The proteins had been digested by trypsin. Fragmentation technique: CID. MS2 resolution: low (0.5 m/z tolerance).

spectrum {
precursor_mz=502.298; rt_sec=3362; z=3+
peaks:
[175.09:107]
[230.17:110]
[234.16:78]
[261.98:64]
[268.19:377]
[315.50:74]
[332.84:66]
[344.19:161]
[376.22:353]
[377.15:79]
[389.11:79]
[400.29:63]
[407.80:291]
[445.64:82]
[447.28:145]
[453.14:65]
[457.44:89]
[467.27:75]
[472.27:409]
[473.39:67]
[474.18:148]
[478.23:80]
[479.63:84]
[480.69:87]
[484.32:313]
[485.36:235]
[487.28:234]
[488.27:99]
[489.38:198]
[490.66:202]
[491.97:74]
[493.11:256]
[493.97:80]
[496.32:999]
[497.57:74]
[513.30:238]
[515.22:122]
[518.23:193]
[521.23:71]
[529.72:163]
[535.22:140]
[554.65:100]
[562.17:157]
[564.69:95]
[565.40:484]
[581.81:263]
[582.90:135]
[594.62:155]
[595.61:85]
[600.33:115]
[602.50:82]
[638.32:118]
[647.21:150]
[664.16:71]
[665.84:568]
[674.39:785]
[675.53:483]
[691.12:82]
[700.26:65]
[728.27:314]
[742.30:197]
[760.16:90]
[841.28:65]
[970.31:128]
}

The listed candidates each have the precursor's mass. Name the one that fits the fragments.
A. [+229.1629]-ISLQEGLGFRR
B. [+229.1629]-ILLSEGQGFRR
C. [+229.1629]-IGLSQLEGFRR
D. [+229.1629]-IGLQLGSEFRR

C, namely [+229.1629]-IGLSQLEGFRR.

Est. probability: 0.99
What each peak is: 175.09 y1, 478.23 y3, 535.22 y4, 268.19 y4(2+), 664.16 y5, 332.84 y5(2+), 389.11 y6(2+), 453.14 y7(2+), 581.81 y10(2+), 400.29 b2, 513.30 b3, 600.33 b4, 728.27 b5, 665.84 b10(2+), 518.23 y4-NH3, 496.32 precursor-H2O(3+)